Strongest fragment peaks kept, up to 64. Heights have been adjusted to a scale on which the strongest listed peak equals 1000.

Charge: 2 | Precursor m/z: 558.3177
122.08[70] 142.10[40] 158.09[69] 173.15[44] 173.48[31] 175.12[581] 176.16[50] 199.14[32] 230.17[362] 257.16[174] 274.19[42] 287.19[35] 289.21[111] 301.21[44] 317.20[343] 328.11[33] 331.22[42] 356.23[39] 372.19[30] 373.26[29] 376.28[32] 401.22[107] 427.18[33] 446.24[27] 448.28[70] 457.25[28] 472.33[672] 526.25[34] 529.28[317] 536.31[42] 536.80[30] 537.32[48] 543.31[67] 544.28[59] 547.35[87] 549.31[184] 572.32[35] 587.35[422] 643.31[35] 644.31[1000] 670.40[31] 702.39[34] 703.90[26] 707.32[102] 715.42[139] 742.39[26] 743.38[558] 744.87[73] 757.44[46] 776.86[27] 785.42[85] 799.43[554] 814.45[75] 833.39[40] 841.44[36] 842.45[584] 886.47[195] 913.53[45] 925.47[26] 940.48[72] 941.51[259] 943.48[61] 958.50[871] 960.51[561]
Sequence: [TMT6plex]-SPDDVVVR - 99%
Molecular formula: C45[13C]4H83N12[15N]O16
Monoisotopic mass: 1114.6185 Da
Error: +2.1 ppm
Bonds covered: 6 of 7
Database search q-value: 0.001
Source protein: Uncharacterized protein (CHLRE_13g576400v5, A8HT91)
Protein's organism: Chlamydomonas reinhardtii
Order taken from the database: P2-D3
Assignments:
158.09,y1-NH3+
175.12,y1+
199.14,int(VV)
230.17,whole tag
257.16,y2-NH3+
274.19,y2+
289.21,a1+
317.20,b1+
328.11,int(PDD)
356.23,y3-NH3+
373.26,y3+
427.18,int(PDDV)
472.33,y4+
526.25,int(PDDVV)
529.28,b3+
549.31,p-H2O++
587.35,y5+
644.31,b4+
743.38,b5+
799.43,y7+
814.45,a6+
842.45,b6+
941.51,b7+

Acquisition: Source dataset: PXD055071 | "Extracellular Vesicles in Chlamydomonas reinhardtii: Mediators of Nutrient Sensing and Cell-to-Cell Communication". This one is from Chlamydomonas reinhardtii. Digestion protease: trypsin. The measurements used Orbitrap Fusion as the mass spectrometer and HCD for fragmentation.